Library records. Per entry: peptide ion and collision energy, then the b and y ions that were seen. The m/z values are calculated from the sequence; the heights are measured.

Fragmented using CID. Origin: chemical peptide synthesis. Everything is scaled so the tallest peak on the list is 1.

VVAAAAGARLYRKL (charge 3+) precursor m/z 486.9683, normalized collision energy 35
199.144 / 0.198 = b2
260.197 / 0.008 = y2
270.181 / 0.040 = b3
290.184 / 0.002 = y4 2+
341.218 / 0.019 = b4
346.726 / 0.007 = y5 2+
384.230 / 0.024 = b9 2+
412.255 / 0.020 = b5
416.298 / 0.004 = y3
424.777 / 0.003 = y6 2+
440.772 / 0.003 = b10 2+
460.295 / 0.008 = y7 2+
524.325 / 0.071 = y9 2+
540.314 / 0.001 = b7
559.843 / 0.145 = y10 2+
579.361 / 0.005 = y4
595.362 / 0.168 = y11 2+
600.354 / 0.004 = b12 2+
611.351 / 0.002 = b8
630.880 / 1.000 = y12 2+
664.401 / 0.007 = b13 2+
680.415 / 0.097 = y13 2+
692.445 / 0.012 = y5
767.452 / 0.003 = b9
880.536 / 0.001 = b10
919.584 / 0.001 = y7
1189.716 / 0.001 = y11

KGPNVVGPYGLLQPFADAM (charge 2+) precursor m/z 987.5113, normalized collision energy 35
283.176 / 0.001 = b3
336.122 / 0.002 = y3
397.219 / 0.004 = b4
407.159 / 0.011 = y4
485.261 / 0.003 = b10 2+
496.288 / 0.028 = b5
554.228 / 0.010 = y5
595.356 / 0.115 = b6
598.345 / 0.005 = b12 2+
651.281 / 0.613 = y6
652.378 / 0.271 = b7
662.375 / 0.013 = b13 2+
710.901 / 0.007 = b14 2+
749.430 / 0.004 = b8
779.339 / 0.116 = y7
784.435 / 0.031 = b15 2+
819.954 / 0.099 = b16 2+
877.467 / 0.141 = b17 2+
892.423 / 0.034 = y8
912.494 / 0.157 = b9
912.986 / 0.157 = b18 2+
969.515 / 0.033 = b10
1005.507 / 0.003 = y9
1062.529 / 0.024 = y10
1082.599 / 0.102 = b11
1195.683 / 0.310 = b12
1225.592 / 0.007 = y11
1322.645 / 0.035 = y12
1323.742 / 1.000 = b13
1379.666 / 0.112 = y13
1420.795 / 0.003 = b14
1478.735 / 0.020 = y14
1567.863 / 0.024 = b15
1577.803 / 0.004 = y15
1638.900 / 0.006 = b16
1691.846 / 0.001 = y16
1788.899 / 0.004 = y17
1845.920 / 0.001 = y18

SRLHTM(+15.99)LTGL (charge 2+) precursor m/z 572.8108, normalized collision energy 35
189.123 / 0.030 = y2
244.140 / 0.064 = b2
290.171 / 0.100 = y3
298.169 / 0.015 = b5 2+
357.224 / 0.064 = b3
371.687 / 0.234 = b6 2+
403.255 / 0.073 = y4
428.229 / 0.425 = b7 2+
451.244 / 0.008 = y8 2+
478.753 / 1.000 = b8 2+
494.283 / 0.408 = b4
507.263 / 0.668 = b9 2+
529.295 / 0.014 = y9 2+
550.291 / 0.097 = y5
595.331 / 0.117 = b5
651.338 / 0.133 = y6
742.366 / 0.207 = b6
788.397 / 0.043 = y7
855.451 / 0.265 = b7
901.481 / 0.070 = y8
956.498 / 0.041 = b8
1013.520 / 0.020 = b9

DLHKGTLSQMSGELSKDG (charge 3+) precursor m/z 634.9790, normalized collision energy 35
191.066 / 0.027 = y2
229.118 / 0.030 = b2
260.142 / 0.010 = y5 2+
276.150 / 0.008 = b5 2+
319.161 / 0.098 = y3
326.674 / 0.013 = b6 2+
353.174 / 0.009 = y7 2+
366.177 / 0.064 = b3
383.216 / 0.038 = b7 2+
396.690 / 0.018 = y8 2+
406.193 / 0.219 = y4
426.732 / 0.029 = b8 2+
462.211 / 0.062 = y9 2+
490.762 / 0.202 = b9 2+
494.272 / 0.050 = b4
519.277 / 0.245 = y5
551.294 / 0.040 = b5
556.282 / 0.411 = b10 2+
569.756 / 0.062 = y11 2+
599.798 / 0.274 = b11 2+
626.298 / 0.175 = y12 2+
628.309 / 0.042 = b12 2+
648.320 / 0.076 = y6
652.341 / 0.047 = b6
676.822 / 0.008 = y13 2+
692.830 / 0.290 = b13 2+
705.332 / 0.528 = y14 2+
705.341 / 0.528 = y7
749.372 / 0.367 = b14 2+
765.425 / 0.177 = b7
769.380 / 0.140 = y15 2+
792.373 / 1.000 = y8
837.909 / 0.358 = y16 2+
852.457 / 0.091 = b8
856.935 / 0.561 = b16 2+
894.451 / 0.033 = y17 2+
914.449 / 0.045 = b17 2+
923.414 / 0.333 = y9
980.516 / 0.078 = b9
1051.472 / 0.022 = y10
1111.556 / 0.042 = b10
1138.505 / 0.025 = y11
1198.589 / 0.002 = b11
1251.589 / 0.001 = y12
1255.610 / 0.006 = b12
1384.653 / 0.009 = b13
1409.658 / 0.003 = y14
1497.737 / 0.006 = b14

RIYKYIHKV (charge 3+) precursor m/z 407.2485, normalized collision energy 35
118.086 / 0.032 = y1
192.124 / 0.004 = y3 2+
246.181 / 0.124 = y2
248.666 / 0.039 = y4 2+
270.192 / 0.065 = b2
281.179 / 0.041 = b4 2+
330.197 / 0.409 = y5 2+
362.711 / 0.247 = b5 2+
383.240 / 0.292 = y3
394.245 / 0.046 = y6 2+
419.253 / 0.044 = b6 2+
433.256 / 0.206 = b3
475.777 / 0.011 = y7 2+
487.782 / 0.326 = b7 2+
496.324 / 0.238 = y4
532.319 / 0.005 = y8 2+
551.830 / 0.701 = b8 2+
561.351 / 1.000 = b4
659.388 / 0.145 = y5
724.414 / 0.021 = b5
787.482 / 0.002 = y6
837.498 / 0.014 = b6
950.546 / 0.003 = y7
974.557 / 0.006 = b7

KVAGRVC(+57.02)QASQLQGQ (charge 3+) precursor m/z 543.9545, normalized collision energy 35
204.098 / 0.091 = y2
228.171 / 0.007 = b2
299.208 / 0.007 = b3
306.203 / 0.002 = b6 2+
332.156 / 0.034 = y3
356.229 / 0.016 = b4
386.218 / 0.012 = b7 2+
445.241 / 0.031 = y4
450.248 / 0.037 = b8 2+
485.766 / 0.079 = b9 2+
512.330 / 0.083 = b5
529.282 / 0.208 = b10 2+
573.299 / 0.015 = y5
593.311 / 0.131 = b11 2+
611.399 / 0.017 = b6
637.817 / 0.028 = y11 2+
649.854 / 0.288 = b12 2+
660.331 / 0.028 = y6
666.328 / 0.020 = y12 2+
713.883 / 1.000 = b13 2+
731.368 / 0.028 = y7
742.394 / 0.614 = b14 2+
751.381 / 0.153 = y14 2+
771.429 / 0.010 = b7
859.427 / 0.019 = y8
899.488 / 0.006 = b8
970.525 / 0.002 = b9
1057.557 / 0.001 = b10
1118.526 / 0.001 = y10
1185.616 / 0.001 = b11
1298.700 / 0.001 = b12

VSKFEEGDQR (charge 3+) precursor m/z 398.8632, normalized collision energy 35
152.092 / 0.001 = y2 2+
158.105 / 0.001 = b3 2+
175.119 / 0.005 = y1
187.108 / 0.025 = b2
209.606 / 0.004 = y3 2+
231.639 / 0.001 = b4 2+
238.117 / 0.016 = y4 2+
296.160 / 0.012 = b5 2+
303.178 / 0.073 = y2
315.203 / 0.002 = b3
360.682 / 0.044 = b6 2+
367.159 / 0.002 = y6 2+
389.193 / 0.014 = b7 2+
418.204 / 0.022 = y3
440.693 / 0.008 = y7 2+
446.706 / 0.026 = b8 2+
462.271 / 0.001 = b4
475.226 / 0.086 = y4
504.741 / 0.176 = y8 2+
510.735 / 0.002 = b9 2+
548.257 / 1.000 = y9 2+
591.314 / 0.012 = b5
604.269 / 0.018 = y5
720.356 / 0.009 = b6
733.311 / 0.003 = y6
777.378 / 0.002 = b7
880.380 / 0.013 = y7
892.405 / 0.001 = b8

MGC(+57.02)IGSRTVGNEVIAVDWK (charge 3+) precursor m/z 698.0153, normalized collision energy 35
274.147 / 0.014 = y4 2+
309.666 / 0.015 = y5 2+
333.192 / 0.159 = y2
349.100 / 0.109 = b3
366.208 / 0.060 = y6 2+
432.197 / 0.043 = b8 2+
448.219 / 0.159 = y3
462.184 / 0.082 = b4
480.263 / 0.018 = y8 2+
481.731 / 0.134 = b9 2+
510.242 / 0.087 = b10 2+
519.205 / 0.095 = b5
537.285 / 0.096 = y9 2+
547.287 / 0.209 = y4
567.263 / 0.208 = b11 2+
606.237 / 0.171 = b6
615.330 / 0.268 = y11 2+
618.325 / 0.487 = y5
631.784 / 0.760 = b12 2+
665.854 / 0.438 = y12 2+
681.319 / 0.870 = b13 2+
731.409 / 0.758 = y6
737.861 / 0.245 = b14 2+
743.904 / 0.103 = y13 2+
762.339 / 0.137 = b7
773.379 / 0.244 = b15 2+
787.420 / 0.211 = y14 2+
815.931 / 1.000 = y15 2+
822.913 / 0.428 = b16 2+
830.477 / 0.394 = y7
872.473 / 0.374 = y16 2+
880.427 / 0.374 = b17 2+
952.488 / 0.245 = y17 2+
959.520 / 0.172 = y8
962.455 / 0.144 = b9
973.467 / 0.161 = b18 2+
980.999 / 0.394 = y18 2+
1019.476 / 0.089 = b10
1073.563 / 0.066 = y9
1130.584 / 0.169 = y10
1133.519 / 0.035 = b11
1229.652 / 0.023 = y11
1262.562 / 0.021 = b12
1330.700 / 0.003 = y12
1361.630 / 0.013 = b13

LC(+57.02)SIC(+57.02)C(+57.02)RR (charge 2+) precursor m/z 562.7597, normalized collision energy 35
175.119 / 0.240 = y1
274.122 / 0.395 = b2
326.144 / 0.073 = y4 2+
331.220 / 0.089 = y2
361.154 / 0.292 = b3
382.686 / 0.197 = y5 2+
426.202 / 0.604 = y6 2+
474.238 / 0.314 = b4
475.704 / 0.109 = b7 2+
491.251 / 0.158 = y3
506.218 / 0.480 = y7 2+
634.269 / 1.000 = b5
651.281 / 0.093 = y4
764.365 / 0.028 = y5
794.299 / 0.020 = b6
851.397 / 0.065 = y6
950.401 / 0.540 = b7
1011.428 / 0.007 = y7

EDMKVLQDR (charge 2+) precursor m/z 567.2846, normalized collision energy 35
175.119 / 0.067 = y1
245.077 / 0.046 = b2
252.610 / 0.001 = b4 2+
266.148 / 0.001 = y4 2+
290.146 / 0.044 = y2
302.144 / 0.001 = b5 2+
315.682 / 0.006 = y5 2+
376.117 / 0.024 = b3
379.730 / 0.074 = y6 2+
418.204 / 0.138 = y3
445.250 / 1.000 = y7 2+
480.229 / 0.003 = b8 2+
502.763 / 0.109 = y8 2+
504.212 / 0.042 = b4
531.289 / 0.530 = y4
603.281 / 0.091 = b5
630.357 / 0.536 = y5
716.365 / 0.038 = b6
758.452 / 0.121 = y6
844.423 / 0.011 = b7
889.492 / 0.038 = y7
959.450 / 0.093 = b8
1004.519 / 0.002 = y8